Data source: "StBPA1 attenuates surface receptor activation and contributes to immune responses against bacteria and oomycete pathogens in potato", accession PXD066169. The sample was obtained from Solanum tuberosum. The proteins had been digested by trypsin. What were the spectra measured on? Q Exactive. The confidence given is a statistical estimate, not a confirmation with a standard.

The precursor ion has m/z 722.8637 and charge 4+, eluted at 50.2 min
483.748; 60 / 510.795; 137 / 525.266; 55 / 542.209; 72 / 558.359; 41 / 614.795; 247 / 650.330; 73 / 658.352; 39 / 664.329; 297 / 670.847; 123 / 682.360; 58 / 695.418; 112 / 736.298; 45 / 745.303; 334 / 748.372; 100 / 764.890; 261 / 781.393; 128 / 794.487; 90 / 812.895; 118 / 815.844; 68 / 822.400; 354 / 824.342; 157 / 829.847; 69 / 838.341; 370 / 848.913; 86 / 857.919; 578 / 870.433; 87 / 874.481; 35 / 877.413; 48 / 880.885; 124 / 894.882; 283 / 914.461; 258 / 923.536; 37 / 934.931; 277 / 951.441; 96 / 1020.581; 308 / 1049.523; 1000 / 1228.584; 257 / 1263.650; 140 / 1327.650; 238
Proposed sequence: RK[+57.0215]PQDHFFDVPAEEDPEVHLGQLK
Est. probability: 55%
Other possibilities: RKPQD[+57.0215]HFFDVPAEEDPEVHLGQLK - 10%
Observed mass: 2887.426 Da
Assigned peaks, taking the likeliest candidate: 558.359: y5; 695.418: y6 +H; 794.487: y7 +V; 923.536: y8 +E; 1020.581: y9 +P; 510.795: y9^2; 781.393: y14^2; 682.360: b5; 483.748: b7^2 +HF; 1228.584: b9 +FD; 614.795: b9^2; 1327.650: b10 +V; 664.329: b10^2; 748.372: b12^2 +PA; 812.895: b13^2 +E; 877.413: b14^2 +E; 934.931: b15^2 +D; 542.209: int(PAEED)